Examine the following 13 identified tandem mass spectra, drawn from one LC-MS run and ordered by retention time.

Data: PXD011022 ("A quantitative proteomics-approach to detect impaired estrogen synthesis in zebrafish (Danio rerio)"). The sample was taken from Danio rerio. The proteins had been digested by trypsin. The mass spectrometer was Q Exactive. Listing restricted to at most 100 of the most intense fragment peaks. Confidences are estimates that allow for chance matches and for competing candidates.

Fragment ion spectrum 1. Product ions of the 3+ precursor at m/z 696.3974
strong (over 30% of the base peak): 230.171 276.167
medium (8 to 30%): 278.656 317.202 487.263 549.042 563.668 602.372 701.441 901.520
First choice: [TMT6plex]-SITAVAEVNEK[TMT6plex]PNTR (90%)
Modified residues: a TMT 6/10/11-plex tag on the N-terminus and a TMT 6/10/11-plex tag on K11; Formula: C84[13C]8H157N23[15N]2O29; Calculated mass: 2086.1788 Da; Cleavages seen: 6 of 14
Fragment annotation: {"intact tag": 230.171, "y2": 276.167, "b1": 317.202, "y4": 487.263, "b4": 602.372, "b5": 701.441, "b7": 901.520}

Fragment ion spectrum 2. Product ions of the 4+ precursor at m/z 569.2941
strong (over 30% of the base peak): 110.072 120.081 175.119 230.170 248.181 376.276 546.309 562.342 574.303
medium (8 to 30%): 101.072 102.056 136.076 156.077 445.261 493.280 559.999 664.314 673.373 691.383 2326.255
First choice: [TMT6plex]-GTGEVTGTVYFNQEGEK[TMT6plex] (90%)
Modified residues: a TMT 6/10/11-plex tag on the N-terminus and a TMT 6/10/11-plex tag on K17; Formula: C94[13C]8H158N22[15N]2O34; Calculated mass: 2273.1581 Da; Cleavages seen: 6 of 16
Fragment annotation: {"imm(Q)": 101.072, "imm(E)": 102.056, "imm(F)": 120.081, "imm(Y)": 136.076, "intact tag": 230.170, "y1": 376.276, "b3": 445.261, "a4": 546.309, "y3": 562.342, "b4": 574.303, "b5": 673.373, "y4": 691.383}

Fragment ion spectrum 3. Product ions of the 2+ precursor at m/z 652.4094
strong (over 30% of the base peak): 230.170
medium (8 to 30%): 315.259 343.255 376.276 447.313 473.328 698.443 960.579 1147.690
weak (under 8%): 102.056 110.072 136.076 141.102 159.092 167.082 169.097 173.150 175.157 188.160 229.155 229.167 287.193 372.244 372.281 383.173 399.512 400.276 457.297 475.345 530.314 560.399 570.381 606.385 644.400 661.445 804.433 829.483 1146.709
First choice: [TMT6plex]-GLGLQMVK[TMT6plex] (99%)
Modified residues: a TMT 6/10/11-plex tag on the N-terminus and a TMT 6/10/11-plex tag on K8; Formula: C53[13C]8H108N12[15N]2O14S; Calculated mass: 1302.8099 Da; Cleavages seen: 7 of 7
Fragment annotation: {"intact tag": 230.170, "b1": 287.193, "a2": 372.281, "y1": 376.276, "b2": 400.276, "b3": 457.297, "y2": 475.345, "b4": 570.381, "y3": 606.385, "b5": 698.443, "b6": 829.483}

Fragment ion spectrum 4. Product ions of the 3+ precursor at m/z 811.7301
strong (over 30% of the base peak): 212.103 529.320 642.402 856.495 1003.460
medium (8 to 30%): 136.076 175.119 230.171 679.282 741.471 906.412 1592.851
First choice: [TMT6plex]-ELGLVDPNAEYPNIC[Carbamidomethyl]AGTDR (90%)
Modified residues: a TMT 6/10/11-plex tag on the N-terminus and carbamidomethylation on C15; Formula: C101[13C]4H166N27[15N]O36S; Calculated mass: 2432.1845 Da; Cleavages seen: 8 of 19
Fragment annotation: {"imm(Y)": 136.076, "y1": 175.119, "internal-PN": 212.103, "intact tag": 230.171, "b3": 529.320, "b4": 642.402, "y6": 679.282, "b5": 741.471, "b6": 856.495, "y8": 906.412, "y9": 1003.460}

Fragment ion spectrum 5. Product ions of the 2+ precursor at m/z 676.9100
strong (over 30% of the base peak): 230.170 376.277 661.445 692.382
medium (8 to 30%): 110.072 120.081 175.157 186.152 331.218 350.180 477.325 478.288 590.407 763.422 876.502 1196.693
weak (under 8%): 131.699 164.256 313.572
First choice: [TMT6plex]-TFVDALTK[TMT6plex] (99%)
Modified residues: a TMT 6/10/11-plex tag on the N-terminus and a TMT 6/10/11-plex tag on K8; Formula: C57[13C]8H107N11[15N]2O17; Calculated mass: 1351.8117 Da; Cleavages seen: 6 of 7
Fragment annotation: {"imm(F)": 120.081, "intact tag": 230.170, "b1": 331.218, "y1": 376.277, "y2": 477.325, "b2": 478.288, "y3": 590.407, "y4": 661.445, "b4": 692.382, "b5": 763.422, "b6": 876.502}

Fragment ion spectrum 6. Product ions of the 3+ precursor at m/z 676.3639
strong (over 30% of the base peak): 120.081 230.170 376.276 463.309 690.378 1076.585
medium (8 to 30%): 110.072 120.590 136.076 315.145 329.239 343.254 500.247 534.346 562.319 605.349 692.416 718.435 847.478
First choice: [TMT6plex]-VEFLETAGVC[Carbamidomethyl]SAASK[TMT6plex] (99%)
Modified residues: a TMT 6/10/11-plex tag on the N-terminus, carbamidomethylation on C10 and a TMT 6/10/11-plex tag on K15; Formula: C83[13C]8H149N19[15N]2O28S; Calculated mass: 2026.0811 Da; Cleavages seen: 9 of 14
Fragment annotation: {"imm(F)": 120.081, "intact tag": 230.170, "b1": 329.239, "y1": 376.276, "y2": 463.309, "y3": 534.346, "b3": 605.349, "y5": 692.416, "b4": 718.435, "b5": 847.478, "b8": 1076.585}

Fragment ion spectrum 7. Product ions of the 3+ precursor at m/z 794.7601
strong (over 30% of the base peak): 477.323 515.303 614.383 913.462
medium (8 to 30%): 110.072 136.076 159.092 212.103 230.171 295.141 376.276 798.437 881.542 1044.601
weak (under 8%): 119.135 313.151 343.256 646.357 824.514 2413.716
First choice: [TMT6plex]-IGDPWDPNTLYGPLHTK[TMT6plex] (99%)
Modified residues: a TMT 6/10/11-plex tag on the N-terminus and a TMT 6/10/11-plex tag on K17; Formula: C105[13C]8H170N24[15N]2O30; Calculated mass: 2381.2785 Da; Cleavages seen: 10 of 16
Fragment annotation: {"imm(H)": 110.072, "imm(Y)": 136.076, "imm(W)": 159.092, "internal-PN": 212.103, "intact tag": 230.171, "internal-PNT-H2O": 295.141, "internal-PNT": 313.151, "b1": 343.256, "y1": 376.276, "y2": 477.323, "b3": 515.303, "y3": 614.383, "b5": 798.437, "y5": 824.514, "y6": 881.542, "b6": 913.462, "y7": 1044.601}

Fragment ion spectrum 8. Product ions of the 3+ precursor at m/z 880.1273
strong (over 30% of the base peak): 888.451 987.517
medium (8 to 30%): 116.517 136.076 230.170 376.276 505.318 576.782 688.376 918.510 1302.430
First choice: [TMT6plex]-ISEEAEVLTYGAVEAQDVEK[TMT6plex] (90%)
Modified residues: a TMT 6/10/11-plex tag on the N-terminus and a TMT 6/10/11-plex tag on K20; Formula: C110[13C]8H190N24[15N]2O41; Calculated mass: 2637.3791 Da; Cleavages seen: 6 of 19
Fragment annotation: {"imm(Y)": 136.076, "intact tag": 230.170, "y1": 376.276, "y2": 505.318, "b4": 688.376, "b6": 888.451, "y6": 918.510, "b7": 987.517}

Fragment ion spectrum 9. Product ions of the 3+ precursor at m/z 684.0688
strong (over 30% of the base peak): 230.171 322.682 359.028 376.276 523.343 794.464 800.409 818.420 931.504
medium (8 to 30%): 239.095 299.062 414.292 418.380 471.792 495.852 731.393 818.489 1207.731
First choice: [TMT6plex]-ATNQSSLVLIGDVFK[TMT6plex] (90%)
Modified residues: a TMT 6/10/11-plex tag on the N-terminus and a TMT 6/10/11-plex tag on K15; Formula: C87[13C]8H158N20[15N]2O27; Calculated mass: 2049.1876 Da; Cleavages seen: 6 of 14
Fragment annotation: {"intact tag": 230.171, "y1": 376.276, "y2": 523.343, "b5": 731.393, "y5": 794.464, "b6-H2O": 800.409, "b6": 818.420, "b7": 931.504}

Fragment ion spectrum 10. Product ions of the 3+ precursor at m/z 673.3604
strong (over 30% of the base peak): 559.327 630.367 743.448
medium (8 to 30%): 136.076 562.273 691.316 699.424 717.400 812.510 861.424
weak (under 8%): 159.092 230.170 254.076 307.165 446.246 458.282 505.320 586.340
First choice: [TMT6plex]-ESLAILAETGLENSWR (90%)
Modified residues: a TMT 6/10/11-plex tag on the N-terminus; Formula: C86[13C]4H145N22[15N]O29; Calculated mass: 2017.0683 Da; Cleavages seen: 7 of 15
Fragment annotation: {"imm(W)": 159.092, "intact tag": 230.170, "b2": 446.246, "b3": 559.327, "y4": 562.273, "b4": 630.367, "y5": 691.316, "b5": 743.448, "y7": 861.424}
Likely co-fragmented peptide: [TMT6plex]-LDQLIYIPLPDEK[TMT6plex]/3 at m/z 672.40, with b2 458.282, y2 505.320, b3 586.340, b4 699.424, y4 717.400, b5 812.510

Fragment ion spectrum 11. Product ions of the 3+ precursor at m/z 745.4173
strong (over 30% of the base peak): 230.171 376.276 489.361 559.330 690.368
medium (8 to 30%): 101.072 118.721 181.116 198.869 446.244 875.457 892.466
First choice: [TMT6plex]-ESLMTTLQQEVQQLK[TMT6plex] (90%)
Modified residues: a TMT 6/10/11-plex tag on the N-terminus and a TMT 6/10/11-plex tag on K15; Formula: C91[13C]8H170N22[15N]2O31S; Calculated mass: 2233.2394 Da; Cleavages seen: 6 of 14
Fragment annotation: {"imm(Q)": 101.072, "intact tag": 230.171, "y1": 376.276, "b2": 446.244, "y2": 489.361, "b3": 559.330, "b4": 690.368, "b6": 892.466}

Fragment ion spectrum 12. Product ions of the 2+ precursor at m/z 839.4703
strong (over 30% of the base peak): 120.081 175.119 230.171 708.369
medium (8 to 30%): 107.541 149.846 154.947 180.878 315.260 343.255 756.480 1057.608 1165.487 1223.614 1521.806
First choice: [TMT6plex]-LLNSVVDSLFGER (90%)
Modified residues: a TMT 6/10/11-plex tag on the N-terminus; Formula: C72[13C]4H125N18[15N]O23; Calculated mass: 1676.9300 Da; Cleavages seen: 5 of 12
Fragment annotation: {"imm(F)": 120.081, "y1": 175.119, "intact tag": 230.171, "a1": 315.260, "b1": 343.255, "y6": 708.369, "b5": 756.480, "b8": 1057.608}

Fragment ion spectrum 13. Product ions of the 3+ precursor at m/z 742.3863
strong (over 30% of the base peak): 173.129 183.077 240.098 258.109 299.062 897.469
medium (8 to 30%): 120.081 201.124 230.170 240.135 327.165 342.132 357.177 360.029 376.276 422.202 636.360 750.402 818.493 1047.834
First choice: [Acetyl]-ASGVTVEETVLTVFNEMK[TMT6plex] (90%)
Modified residues: acetylation on the N-terminus and a TMT 6/10/11-plex tag on K18; Formula: C95[13C]4H162N21[15N]O33S; Calculated mass: 2224.1500 Da; Cleavages seen: 6 of 17
Fragment annotation: {"imm(F)": 120.081, "internal-VT-CO": 173.129, "b2-H2O": 183.077, "internal-VT": 201.124, "intact tag": 230.170, "b3-H2O": 240.098, "b3": 258.109, "b4": 357.177, "y1": 376.276, "y3": 636.360, "y4": 750.402, "y5": 897.469}